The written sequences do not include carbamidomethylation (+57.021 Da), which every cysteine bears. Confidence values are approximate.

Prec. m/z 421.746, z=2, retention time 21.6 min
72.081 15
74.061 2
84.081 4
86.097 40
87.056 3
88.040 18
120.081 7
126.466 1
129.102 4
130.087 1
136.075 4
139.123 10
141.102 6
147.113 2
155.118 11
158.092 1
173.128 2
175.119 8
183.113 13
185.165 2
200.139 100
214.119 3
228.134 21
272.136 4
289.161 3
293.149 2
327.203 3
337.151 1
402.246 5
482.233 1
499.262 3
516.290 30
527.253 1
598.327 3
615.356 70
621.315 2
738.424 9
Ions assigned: 175.119 y1 +R, 289.161 y2 +N, 402.246 y3 +L, 516.290 y4 +N, 615.356 y5 +V, 228.134 b2 +NI, 327.203 b3 +V, 158.092 y1-NH3, 272.136 y2-NH3, 499.262 y4-NH3, 598.327 y5-NH3, 87.056 a1, 200.139 a2, 214.119 int(VN), 72.081 immonium V, 86.097 immonium L/I
Ranked matches:
1) NIVNLNR [secure, 99%]
Formula: C35H63N13O11 | Matched intensity: 75% | Cleavages seen: 5 of 6 | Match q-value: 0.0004 | From protein: Linoleate diol synthase (SMACR_09193, A0A8S9A3N1) | Protein positions: 382-388 | Taxon: Sordaria macrospora | Order not shown by the fragments: N1-I2

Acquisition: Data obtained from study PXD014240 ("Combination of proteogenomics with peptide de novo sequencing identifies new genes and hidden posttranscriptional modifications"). Sample source (organism): Sordaria macrospora. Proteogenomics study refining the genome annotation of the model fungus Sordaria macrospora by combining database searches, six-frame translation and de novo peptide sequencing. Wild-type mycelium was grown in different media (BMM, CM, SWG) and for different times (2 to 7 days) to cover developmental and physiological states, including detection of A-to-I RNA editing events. Sample conditions: strain: R19027 (wild type); genotype: wild type; genome: PRJNA391581; material: mycelium; time: 7 days; medium: BMM liquid medium; method: trypsin digestion, pH 8. Protease used: trypsin.